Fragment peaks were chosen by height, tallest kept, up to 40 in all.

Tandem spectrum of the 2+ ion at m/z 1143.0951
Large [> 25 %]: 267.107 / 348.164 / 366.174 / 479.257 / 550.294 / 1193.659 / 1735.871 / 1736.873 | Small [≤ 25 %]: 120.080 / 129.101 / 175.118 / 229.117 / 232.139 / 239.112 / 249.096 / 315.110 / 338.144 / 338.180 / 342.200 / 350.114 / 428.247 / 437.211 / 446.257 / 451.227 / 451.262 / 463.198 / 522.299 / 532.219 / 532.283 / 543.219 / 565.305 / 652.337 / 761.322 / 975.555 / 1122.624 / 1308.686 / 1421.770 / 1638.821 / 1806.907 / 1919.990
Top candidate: HEVLAPGC(cam)LDAFPLLSAYVGR [99%]
Modifications: carbamidomethylation on C8 | Precursor mass error: +3.6 ppm | Matched intensity: 89% | Bond coverage: 14 of 20 | Protein's organism: Homo sapiens | Precursor neutral mass: 2284.176 Da
Fragment matches:
120.08  imm(F)
175.12  y1
229.12  internal EV
232.14  y2
239.11  a2
249.10  b2-H2O
267.11  b2
315.11  internal PGC(cam)
338.18  a3
342.20  internal EVL
348.16  b3-H2O
366.17  b3
451.26  a4
479.26  b4
522.30  a5
532.28  b5-H2O
543.22  internal PGC(cam)LD
550.29  b5
565.31  y5
652.34  y6
975.56  y9
1122.62  y10
1193.66  y11
1308.69  y12
1421.77  y13
1638.82  y15
1735.87  y16
1736.87  y16 13C
1806.91  y17
1919.99  y18

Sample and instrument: The sample analysed here came from Homo sapiens. Sample details: clinical group: histologically normal; time: fetal; material: liver; extract: basic reversed-phase peptide fractionation; method: basic reversed-phase fractionation, LTQ Orbitrap Elite; fraction: 03. Fragmentation used: HCD.